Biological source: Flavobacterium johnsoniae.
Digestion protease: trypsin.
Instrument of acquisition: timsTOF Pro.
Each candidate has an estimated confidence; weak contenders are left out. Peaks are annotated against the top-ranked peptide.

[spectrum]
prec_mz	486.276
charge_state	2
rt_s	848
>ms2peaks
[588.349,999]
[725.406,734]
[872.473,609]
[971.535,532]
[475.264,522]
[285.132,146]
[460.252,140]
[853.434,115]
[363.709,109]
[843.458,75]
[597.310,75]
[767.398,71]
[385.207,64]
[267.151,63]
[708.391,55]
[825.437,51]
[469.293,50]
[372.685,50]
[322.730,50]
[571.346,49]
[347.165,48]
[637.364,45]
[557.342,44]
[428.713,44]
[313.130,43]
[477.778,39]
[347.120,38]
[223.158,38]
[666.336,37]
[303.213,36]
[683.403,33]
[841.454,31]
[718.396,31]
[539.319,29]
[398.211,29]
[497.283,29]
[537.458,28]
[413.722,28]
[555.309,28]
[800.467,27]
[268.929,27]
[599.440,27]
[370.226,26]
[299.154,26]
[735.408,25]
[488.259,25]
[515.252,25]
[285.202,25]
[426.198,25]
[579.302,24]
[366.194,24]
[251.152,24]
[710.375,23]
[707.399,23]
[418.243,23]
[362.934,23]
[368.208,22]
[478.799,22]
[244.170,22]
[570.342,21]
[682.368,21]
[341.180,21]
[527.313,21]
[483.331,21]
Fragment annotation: 303.213: y2 +RK; 418.243: y3 +D; 475.264: y4 +G; 588.349: y5 +I; 725.406: y6 +H; 872.473: y7 +F; 497.283: b4; 825.437: b7 +GDR; 285.202: y2-18; 570.342: y5-18; 707.399: y6-18; 708.391: y6-17; 366.194: b3-18; 469.293: a4; 251.152: int. HI
Peptide: VFHIGDRK 0.99
Monoisotopic mass: 970.5348 Da | Bond coverage: 7 of 7 | Neutral mass: 970.537 Da